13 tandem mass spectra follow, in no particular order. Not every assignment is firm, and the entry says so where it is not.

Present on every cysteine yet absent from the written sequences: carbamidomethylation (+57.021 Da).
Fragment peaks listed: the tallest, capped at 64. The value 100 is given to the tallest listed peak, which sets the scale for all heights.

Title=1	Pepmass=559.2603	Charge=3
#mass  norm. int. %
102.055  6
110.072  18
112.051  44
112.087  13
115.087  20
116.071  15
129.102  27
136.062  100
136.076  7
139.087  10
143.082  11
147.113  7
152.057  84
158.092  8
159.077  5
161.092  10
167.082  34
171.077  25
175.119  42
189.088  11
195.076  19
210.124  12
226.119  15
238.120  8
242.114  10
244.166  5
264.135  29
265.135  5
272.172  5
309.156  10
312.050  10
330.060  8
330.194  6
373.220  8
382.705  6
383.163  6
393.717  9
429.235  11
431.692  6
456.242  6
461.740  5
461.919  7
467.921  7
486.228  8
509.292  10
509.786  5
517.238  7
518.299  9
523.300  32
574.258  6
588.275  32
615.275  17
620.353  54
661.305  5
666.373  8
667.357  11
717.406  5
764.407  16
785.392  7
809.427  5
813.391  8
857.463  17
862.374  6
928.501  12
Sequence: GRSESAPQPPQS[+79.9663]PTR isolated at M+1 (moderate, 80%)
Observed mass: 1674.759 Da (M+1 peak)
Fragment ions: 102.055 = imm(E); 112.087 = imm(R-NH3); 158.092 = y1-NH3; 175.119 = y1; 373.220 = y3; 382.705 = y7-H3PO4++; 383.163 = y6++; 431.692 = y7++; 517.238 = b5; 588.275 = b6; 667.357 = y6-H3PO4; 764.407 = y7-H3PO4; 785.392 = a8; 813.391 = b8; 862.374 = y7

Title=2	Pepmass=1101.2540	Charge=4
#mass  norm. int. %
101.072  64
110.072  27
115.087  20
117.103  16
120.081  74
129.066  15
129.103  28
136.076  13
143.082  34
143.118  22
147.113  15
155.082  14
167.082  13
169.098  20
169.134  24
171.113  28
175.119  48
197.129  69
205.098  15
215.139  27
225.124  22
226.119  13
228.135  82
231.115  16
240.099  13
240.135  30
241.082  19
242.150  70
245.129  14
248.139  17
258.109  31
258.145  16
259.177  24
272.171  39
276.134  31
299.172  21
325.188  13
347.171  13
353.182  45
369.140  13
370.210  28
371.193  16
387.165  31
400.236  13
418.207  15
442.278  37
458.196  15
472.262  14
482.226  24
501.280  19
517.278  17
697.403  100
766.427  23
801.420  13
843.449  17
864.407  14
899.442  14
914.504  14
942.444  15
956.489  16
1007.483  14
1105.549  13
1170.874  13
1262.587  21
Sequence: ELQEQLQMGGAIHETS[+79.9663]GSQSPVTN[+0.9840]GGFNLEHELETEPAVR isolated at M+1 (low, 60%)
Observed mass: 4400.987 Da (M+1 peak)
Fragment ions: 101.072 = imm(Q); 110.072 = imm(H); 120.081 = imm(F); 175.119 = y1; 215.139 = a2; 225.124 = b2-H2O; 242.150 = internal GAI; 299.172 = internal GGAI; 353.182 = b3-H2O; 370.210 = internal QLQ; 371.193 = b3; 442.278 = y4; 482.226 = b4-H2O; 801.420 = y7; 899.442 = y16++; 914.504 = y8; 1007.483 = y18++; 1105.549 = y20++

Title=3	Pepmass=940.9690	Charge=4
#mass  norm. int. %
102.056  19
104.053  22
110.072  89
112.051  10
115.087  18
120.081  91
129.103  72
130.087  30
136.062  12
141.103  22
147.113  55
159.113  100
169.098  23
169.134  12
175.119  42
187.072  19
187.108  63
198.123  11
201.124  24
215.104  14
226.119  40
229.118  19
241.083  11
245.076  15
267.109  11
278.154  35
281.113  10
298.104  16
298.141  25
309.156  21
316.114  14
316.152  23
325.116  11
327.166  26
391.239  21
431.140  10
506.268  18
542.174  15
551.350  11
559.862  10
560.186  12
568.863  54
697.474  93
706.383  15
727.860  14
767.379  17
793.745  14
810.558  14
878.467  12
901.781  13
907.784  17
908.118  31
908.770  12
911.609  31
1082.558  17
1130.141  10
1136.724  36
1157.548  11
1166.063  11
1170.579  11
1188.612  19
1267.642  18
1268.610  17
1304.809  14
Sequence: SVEGEEDIVDVTMGNTGSAKPTAS[+79.9663]PAPQTLPALLKR isolated at M+1 (very low, 15%); alternatively SVEGEEDIVDVT[+79.9663]MGNTGSAKPTASPAPQTLPALLKR isolated at M+1 (very low, 15%); alternatively SVEGEEDIVDVTMGNT[+79.9663]GSAKPTASPAPQTLPALLKR isolated at M+1 (very low, 10%); alternatively SVEGEEDIVDVTMGNTGS[+79.9663]AKPTASPAPQTLPALLKR isolated at M+1 (very low, 10%)
Same sequence; the site is what is uncertain.
Observed mass: 3759.847 Da (M+1 peak)
Fragment ions (first sequence): 102.056 = imm(E); 104.053 = imm(M); 159.113 = a2; 169.098 = b2-H2O; 175.119 = y1; 187.108 = b2; 298.104 = internal EGE-H2O; 298.141 = b3-H2O; 309.156 = internal PQT-H2O; 316.114 = internal EGE; 316.152 = b3; 327.166 = internal PQT; 431.140 = internal GEED; 559.862 = y10-H2O++; 568.863 = y10++; 697.474 = y6; 810.558 = y7; 911.609 = y8; 1136.724 = y10; 1304.809 = y12

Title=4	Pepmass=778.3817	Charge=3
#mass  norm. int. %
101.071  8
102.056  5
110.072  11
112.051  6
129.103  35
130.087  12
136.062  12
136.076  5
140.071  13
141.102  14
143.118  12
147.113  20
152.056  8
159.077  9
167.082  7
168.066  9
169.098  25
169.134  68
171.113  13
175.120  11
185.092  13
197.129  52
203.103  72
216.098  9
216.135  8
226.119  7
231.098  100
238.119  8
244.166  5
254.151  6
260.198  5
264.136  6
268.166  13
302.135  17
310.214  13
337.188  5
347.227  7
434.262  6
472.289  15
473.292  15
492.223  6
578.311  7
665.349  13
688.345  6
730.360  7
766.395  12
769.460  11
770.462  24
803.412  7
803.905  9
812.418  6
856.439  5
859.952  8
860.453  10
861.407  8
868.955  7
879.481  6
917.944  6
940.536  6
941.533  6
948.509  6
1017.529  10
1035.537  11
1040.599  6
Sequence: TEAPVLSASQSKSS[+79.9663]LTSGSSSIK isolated at M+1 (moderate, 70%); alternatively TEAPVLSASQSKS[+79.9663]SLTSGSSSIK isolated at M+1 (very low, 20%)
Same sequence; the site is what is uncertain.
Protein match: DUF1688-domain-containing protein (NCU01240, V5IMX0)
Observed mass: 2332.123 Da (M+1 peak)
Fragment ions (first sequence): 101.071 = imm(Q); 102.056 = imm(E); 129.103 = y1-H2O; 130.087 = y1-NH3; 147.113 = y1; 203.103 = a2; 231.098 = b2; 260.198 = y2; 268.166 = internal APV; 302.135 = b3; 310.214 = internal PVL; 347.227 = y3; 434.262 = y4; 578.311 = y6; 665.349 = y7; 766.395 = y8; 812.418 = y17-H3PO4++; 856.439 = b9; 861.407 = y17++; 868.955 = y18-H3PO4++; 879.481 = y9; 917.944 = y18++; 948.509 = y10-H3PO4; 1035.537 = y11-H3PO4

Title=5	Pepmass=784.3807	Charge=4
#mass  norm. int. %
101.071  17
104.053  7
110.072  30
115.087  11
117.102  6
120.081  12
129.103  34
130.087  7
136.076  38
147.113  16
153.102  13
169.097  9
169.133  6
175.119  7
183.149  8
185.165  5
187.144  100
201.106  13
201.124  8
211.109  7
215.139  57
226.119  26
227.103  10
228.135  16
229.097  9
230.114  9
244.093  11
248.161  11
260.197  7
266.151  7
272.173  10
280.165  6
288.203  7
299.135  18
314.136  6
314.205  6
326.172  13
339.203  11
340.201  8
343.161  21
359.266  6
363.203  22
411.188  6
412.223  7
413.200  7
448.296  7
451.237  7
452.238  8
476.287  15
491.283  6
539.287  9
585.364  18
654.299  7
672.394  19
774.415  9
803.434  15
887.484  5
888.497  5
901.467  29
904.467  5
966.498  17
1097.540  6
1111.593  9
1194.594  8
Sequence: TLVQDVASTKPNKSMTGT[+79.9663]PMYMSPEVIK isolated at M+1 (low, 40%); alternatively TLVQDVAS[+79.9663]TKPNKSMTGTPMYMSPEVIK isolated at M+1 (very low, 15%); alternatively TLVQDVASTKPNKS[+79.9663]MTGTPMYMSPEVIK isolated at M+1 (very low, 15%); alternatively TLVQDVASTKPNKSMT[+79.9663]GTPMYMSPEVIK isolated at M+1 (very low, 10%)
Same sequence; the site is what is uncertain.
Observed mass: 3133.494 Da (M+1 peak)
Fragment ions (first sequence): 101.071 = imm(Q); 104.053 = imm(M); 129.103 = y1-H2O; 130.087 = y1-NH3; 136.076 = imm(Y); 147.113 = y1; 187.144 = a2; 215.139 = b2; 260.197 = y2; 314.136 = internal SPE; 314.205 = b3; 326.172 = internal PEV; 340.201 = internal KPN; 343.161 = internal VQD; 359.266 = y3; 539.287 = b5-H2O; 585.364 = y5; 672.394 = y6; 803.434 = y7; 966.498 = y8; 1097.540 = y9; 1194.594 = y10

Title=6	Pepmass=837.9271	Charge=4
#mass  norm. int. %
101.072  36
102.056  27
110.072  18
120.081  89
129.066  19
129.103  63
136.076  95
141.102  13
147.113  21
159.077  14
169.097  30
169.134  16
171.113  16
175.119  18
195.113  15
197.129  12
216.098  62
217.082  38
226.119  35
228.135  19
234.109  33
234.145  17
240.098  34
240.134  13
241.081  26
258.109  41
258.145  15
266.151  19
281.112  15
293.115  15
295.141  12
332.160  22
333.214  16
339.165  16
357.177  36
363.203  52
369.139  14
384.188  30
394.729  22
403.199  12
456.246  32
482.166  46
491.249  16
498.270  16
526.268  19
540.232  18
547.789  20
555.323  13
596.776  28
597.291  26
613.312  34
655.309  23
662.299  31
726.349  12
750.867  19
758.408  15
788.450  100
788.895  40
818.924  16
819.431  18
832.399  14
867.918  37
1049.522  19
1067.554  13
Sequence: SGKKSPAPPPAY[+79.9663]APAYAPPPAYEAVPTSAVVSK isolated at M+2 (very low, 35%); alternatively SGKKS[+79.9663]PAPPPAYAPAYAPPPAYEAVPTSAVVSK isolated at M+2 (very low, 30%); alternatively S[+79.9663]GKKSPAPPPAYAPAYAPPPAYEAVPTSAVVSK isolated at M+2 (very low, 20%)
Same sequence; the site is what is uncertain.
Protein match: dolichyl-phosphate-mannose--protein mannosyltransferase (NCU01912, V5IRE4)
Observed mass: 3347.679 Da (M+2 peak)
Fragment ions (first sequence): 102.056 = imm(E); 129.103 = y1-H2O; 136.076 = imm(Y); 147.113 = y1; 234.145 = y2; 240.134 = internal APA; 258.145 = internal SAV; 266.151 = internal PAP; 332.160 = internal PAY; 333.214 = y3; 357.177 = internal PTSA; 363.203 = internal PAPP; 394.729 = y8++; 403.199 = internal APAY; 456.246 = internal PTSAV; 526.268 = internal PPPAY; 655.309 = internal PPPAYE; 750.867 = b15++; 758.408 = y15++; 788.450 = y8; 832.399 = b16++; 867.918 = b17++

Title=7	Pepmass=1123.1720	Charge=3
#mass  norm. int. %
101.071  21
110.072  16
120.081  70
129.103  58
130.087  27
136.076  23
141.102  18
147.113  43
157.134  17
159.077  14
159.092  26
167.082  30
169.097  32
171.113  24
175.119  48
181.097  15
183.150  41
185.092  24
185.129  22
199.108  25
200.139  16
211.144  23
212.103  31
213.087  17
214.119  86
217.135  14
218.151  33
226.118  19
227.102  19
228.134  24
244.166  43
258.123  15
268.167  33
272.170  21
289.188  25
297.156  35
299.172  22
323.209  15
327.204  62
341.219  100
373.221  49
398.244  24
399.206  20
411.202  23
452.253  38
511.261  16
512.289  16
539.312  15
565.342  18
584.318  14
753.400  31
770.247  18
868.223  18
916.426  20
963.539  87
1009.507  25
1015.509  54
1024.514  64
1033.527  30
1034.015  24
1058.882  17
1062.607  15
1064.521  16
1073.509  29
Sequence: VNLAWEDPAQNPTPES[+79.9663]DDEDVPLGMLYAAK isolated at M+2 (moderate, 70%); alternatively VNLAWEDPAQNPT[+79.9663]PESDDEDVPLGMLYAAK isolated at M+2 (very low, 20%)
Same sequence; the site is what is uncertain.
Protein match: Uncharacterized protein (NCU08420, Q7SBY8)
Observed mass: 3366.494 Da (M+2 peak)
Fragment ions (first sequence): 101.071 = imm(Q); 129.103 = y1-H2O; 130.087 = y1-NH3; 136.076 = imm(Y); 147.113 = y1; 159.092 = imm(W); 200.139 = y2-H2O; 214.119 = b2; 218.151 = y2; 268.167 = internal PLG; 289.188 = y3; 297.156 = internal PAQ; 299.172 = internal NLA; 327.204 = b3; 398.244 = b4; 399.206 = internal PLGM; 411.202 = internal PAQN; 452.253 = y4; 512.289 = internal PLGML; 565.342 = y5; 584.318 = b5; 753.400 = y7; 916.426 = y17-H3PO4++; 963.539 = y9; 1062.607 = y10

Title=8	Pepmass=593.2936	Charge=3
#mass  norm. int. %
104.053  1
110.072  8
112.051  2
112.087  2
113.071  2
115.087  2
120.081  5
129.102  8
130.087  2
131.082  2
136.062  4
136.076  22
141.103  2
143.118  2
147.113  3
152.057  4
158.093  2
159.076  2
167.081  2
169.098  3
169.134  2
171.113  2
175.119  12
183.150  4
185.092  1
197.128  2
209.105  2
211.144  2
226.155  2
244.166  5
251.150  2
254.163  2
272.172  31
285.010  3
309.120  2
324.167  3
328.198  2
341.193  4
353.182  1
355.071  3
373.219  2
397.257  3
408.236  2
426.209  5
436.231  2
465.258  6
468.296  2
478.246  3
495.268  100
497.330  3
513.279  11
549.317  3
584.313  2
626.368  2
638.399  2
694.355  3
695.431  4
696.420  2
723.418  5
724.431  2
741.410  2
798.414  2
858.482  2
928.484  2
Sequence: GGRLEGLDSAPLAS[+79.9663]PTR isolated at M+1 (moderate, 75%)
Observed mass: 1776.859 Da (M+1 peak)
Fragment ions: 112.087 = imm(R-NH3); 131.082 = internal SA-CO; 141.103 = internal AP-CO; 143.118 = internal GL-CO; 158.093 = y1-NH3; 159.076 = internal SA; 169.098 = internal AP; 171.113 = internal GL; 175.119 = y1; 183.150 = internal PL-CO; 211.144 = internal PL; 373.219 = y3; 495.268 = b5-H2O; 513.279 = b5; 626.368 = y6-H3PO4; 723.418 = y7-H3PO4; 798.414 = b8

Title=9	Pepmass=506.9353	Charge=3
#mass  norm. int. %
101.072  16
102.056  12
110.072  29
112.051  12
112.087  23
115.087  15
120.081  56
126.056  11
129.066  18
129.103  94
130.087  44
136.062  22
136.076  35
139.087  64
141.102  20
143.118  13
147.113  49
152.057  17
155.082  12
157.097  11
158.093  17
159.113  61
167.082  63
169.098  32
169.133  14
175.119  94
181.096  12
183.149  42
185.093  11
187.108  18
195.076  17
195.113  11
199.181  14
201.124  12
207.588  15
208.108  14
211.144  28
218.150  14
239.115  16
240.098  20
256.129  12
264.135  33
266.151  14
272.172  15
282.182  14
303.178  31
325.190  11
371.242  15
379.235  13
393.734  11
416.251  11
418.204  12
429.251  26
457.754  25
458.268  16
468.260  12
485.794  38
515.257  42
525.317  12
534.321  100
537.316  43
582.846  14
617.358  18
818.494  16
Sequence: SVS[+79.9663]PPLASPTGIRR isolated at M+1 (very high, 98%)
Theoretical neutral mass: 1516.7763 Da
Backbone bonds with an ion: 7 of 13
Protein match: Uncharacterized protein (NCU02120, Q7SCY4)
Observed mass: 1517.784 Da (M+1 peak)
Order not shown by the fragments: S1-V2, S8-R13
Fragment ions: 112.087 = imm(R-NH3); 158.093 = y1-NH3; 159.113 = a2; 169.098 = b2-H2O; 175.119 = y1; 187.108 = b2; 256.129 = b3-H3PO4; 282.182 = internal PLA; 379.235 = internal PPLA; 393.734 = y7++; 429.251 = y8++; 485.794 = y9++; 525.317 = y10-H2O++; 534.321 = y10++; 582.846 = y11++; 617.358 = y12-H3PO4++

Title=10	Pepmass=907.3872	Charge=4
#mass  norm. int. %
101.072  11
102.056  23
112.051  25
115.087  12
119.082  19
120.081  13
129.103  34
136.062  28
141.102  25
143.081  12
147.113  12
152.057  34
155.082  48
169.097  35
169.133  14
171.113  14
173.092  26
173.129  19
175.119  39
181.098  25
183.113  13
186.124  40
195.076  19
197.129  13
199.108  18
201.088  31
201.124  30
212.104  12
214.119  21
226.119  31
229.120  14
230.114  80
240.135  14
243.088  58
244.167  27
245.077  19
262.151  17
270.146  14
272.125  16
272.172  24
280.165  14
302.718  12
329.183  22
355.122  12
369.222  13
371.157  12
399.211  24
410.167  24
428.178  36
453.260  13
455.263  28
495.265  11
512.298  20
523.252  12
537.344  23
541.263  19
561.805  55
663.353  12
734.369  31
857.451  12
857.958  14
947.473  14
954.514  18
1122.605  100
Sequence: TQVEDLDN[+0.9840]S[+79.9663]SDDESDIEAGDSSLPAGSQAVIHSR isolated at M+1 (very low, 35%); alternatively TQVEDLDNS[+79.9663]SDDESDIEAGDSSLPAGSQAVIHSR isolated at M+2 (very low, 5%); alternatively TQVEDLDNSS[+79.9663]DDESDIEAGDSSLPAGSQAVIHSR isolated at M+2 (very low, 5%); alternatively TQVEDLDNSSDDES[+79.9663]DIEAGDSSLPAGSQAVIHSR isolated at M+2 (very low, 5%)
Observed mass: 3625.520 Da (M+1 peak)
Fragment ions (first sequence): 101.072 = imm(Q); 102.056 = imm(E); 175.119 = y1; 212.104 = b2-H2O; 226.119 = internal PAG; 230.114 = b2; 262.151 = y2; 329.183 = b3; 399.211 = y3; 495.265 = y4-NH3; 512.298 = y4; 561.805 = y11++; 954.514 = y9; 1122.605 = y11

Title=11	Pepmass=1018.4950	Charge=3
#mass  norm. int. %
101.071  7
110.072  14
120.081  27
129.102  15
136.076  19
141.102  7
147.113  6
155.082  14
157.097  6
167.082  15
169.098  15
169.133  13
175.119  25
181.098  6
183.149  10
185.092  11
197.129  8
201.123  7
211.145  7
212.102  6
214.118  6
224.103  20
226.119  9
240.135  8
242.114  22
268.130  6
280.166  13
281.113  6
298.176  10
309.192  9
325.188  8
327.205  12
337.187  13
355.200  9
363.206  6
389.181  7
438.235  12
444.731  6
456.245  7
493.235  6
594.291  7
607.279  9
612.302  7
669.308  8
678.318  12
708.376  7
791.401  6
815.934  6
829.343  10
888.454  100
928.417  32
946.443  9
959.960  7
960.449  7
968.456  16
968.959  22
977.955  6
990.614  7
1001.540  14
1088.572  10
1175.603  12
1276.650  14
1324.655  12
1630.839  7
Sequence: YVESHSGSVPS[+79.9663]LVPGSLTSSLPLANGSSSR isolated at M+1 (low, 45%); alternatively YVESHSGS[+79.9663]VPSLVPGSLTSSLPLANGSSSR isolated at M+1 (very low, 20%); alternatively YVES[+79.9663]HSGSVPSLVPGSLTSSLPLANGSSSR isolated at M+1 (very low, 15%); alternatively YVESHS[+79.9663]GSVPSLVPGSLTSSLPLANGSSSR isolated at M+1 (very low, 10%)
Same sequence; the site is what is uncertain.
Protein match: MAP kinase kinase kinase (os-4, Q1K904)
Observed mass: 3052.463 Da (M+1 peak)
Fragment ions (first sequence): 110.072 = imm(H); 136.076 = imm(Y); 155.082 = internal PG; 169.133 = internal VP-CO; 175.119 = y1; 183.149 = internal LP-CO; 197.129 = internal VP; 201.123 = internal SL; 211.145 = internal LP; 224.103 = internal PGS-H2O; 242.114 = internal PGS; 280.166 = internal SLP-H2O; 298.176 = internal SLP; 355.200 = internal PGSL; 444.731 = y9++; 456.245 = internal PGSLT; 493.235 = y5; 607.279 = y6; 678.318 = y7; 791.401 = y8; 829.343 = b8-H2O; 888.454 = y9; 928.417 = b9-H2O; 1001.540 = y10; 1088.572 = y11; 1175.603 = y12; 1276.650 = y13; 1324.655 = b13-H3PO4; 1630.839 = y17

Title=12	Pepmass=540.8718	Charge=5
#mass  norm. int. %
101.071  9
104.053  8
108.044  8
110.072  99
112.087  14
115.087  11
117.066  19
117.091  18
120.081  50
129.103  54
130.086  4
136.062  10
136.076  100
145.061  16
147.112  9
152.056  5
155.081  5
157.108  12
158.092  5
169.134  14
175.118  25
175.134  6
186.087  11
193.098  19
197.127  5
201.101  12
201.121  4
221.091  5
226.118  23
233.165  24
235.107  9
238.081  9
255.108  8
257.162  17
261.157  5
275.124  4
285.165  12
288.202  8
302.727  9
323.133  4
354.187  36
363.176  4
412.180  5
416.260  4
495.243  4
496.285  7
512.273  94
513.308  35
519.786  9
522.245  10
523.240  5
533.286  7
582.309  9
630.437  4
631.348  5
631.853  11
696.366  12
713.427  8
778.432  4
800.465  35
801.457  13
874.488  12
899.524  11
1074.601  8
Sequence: SGYGQS[+79.9663]PPLHHPVPQHVSTVPQLR isolated at M+2 (moderate, 80%); alternatively SGY[+79.9663]GQSPPLHHPVPQHVSTVPQLR isolated at M+2 (very low, 10%)
Same sequence; the site is what is uncertain.
Protein match: Protein YIF1 (yif1, Q7SI28)
Observed mass: 2699.323 Da (M+2 peak)
Fragment ions (first sequence): 101.071 = imm(Q); 110.072 = imm(H); 112.087 = imm(R-NH3); 117.066 = a2; 136.076 = imm(Y); 145.061 = b2; 157.108 = y1-H2O; 158.092 = y1-NH3; 175.118 = y1; 257.162 = y4++; 288.202 = y2; 363.176 = internal PQH; 416.260 = y3; 496.285 = y4-NH3; 513.308 = y4; 582.309 = internal PPLHH; 631.348 = y11++; 631.853 = y11++ M+1; 713.427 = y6; 800.465 = y7; 899.524 = y8

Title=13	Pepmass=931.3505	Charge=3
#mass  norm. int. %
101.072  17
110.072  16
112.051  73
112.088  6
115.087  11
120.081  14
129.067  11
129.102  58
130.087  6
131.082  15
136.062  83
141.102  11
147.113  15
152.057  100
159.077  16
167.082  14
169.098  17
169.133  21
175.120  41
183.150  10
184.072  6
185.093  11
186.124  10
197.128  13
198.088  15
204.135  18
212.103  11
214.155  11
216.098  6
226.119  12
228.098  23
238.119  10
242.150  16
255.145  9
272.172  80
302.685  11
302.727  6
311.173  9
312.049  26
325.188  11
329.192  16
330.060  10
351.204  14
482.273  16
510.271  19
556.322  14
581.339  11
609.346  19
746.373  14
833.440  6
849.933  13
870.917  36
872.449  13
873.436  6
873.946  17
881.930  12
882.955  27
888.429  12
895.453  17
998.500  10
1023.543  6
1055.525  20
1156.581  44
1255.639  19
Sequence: SAS[+79.9663]NTS[+79.9663]LS[+79.9663]SQAS[+79.9663]DNVKTDKAEFGK (very low, 15%); alternatively SAS[+79.9663]NT[+79.9663]S[+79.9663]LSSQAS[+79.9663]DNVKTDKAEFGK (very low, 10%); alternatively SAS[+79.9663]NTS[+79.9663]LSS[+79.9663]QAS[+79.9663]DNVKTDKAEFGK (very low, 10%); alternatively SAS[+79.9663]NTSLS[+79.9663]S[+79.9663]QAS[+79.9663]DNVKTDKAEFGK (very low, 10%)
Same sequence; the site is what is uncertain.
Observed mass: 2791.030 Da
Fragment ions (first sequence): 101.072 = imm(Q); 120.081 = imm(F); 129.102 = y1-H2O; 130.087 = y1-NH3; 131.082 = a2; 147.113 = y1; 159.077 = b2; 186.124 = y2-H2O; 204.135 = y2; 228.098 = b3-H3PO4; 351.204 = y3; 746.373 = y14-H3PO4++; 895.453 = y8; 1023.543 = y9

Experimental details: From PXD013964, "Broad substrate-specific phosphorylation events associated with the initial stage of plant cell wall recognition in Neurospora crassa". The sample was prepared from Neurospora crassa. Enzyme: trypsin. Run on Q Exactive.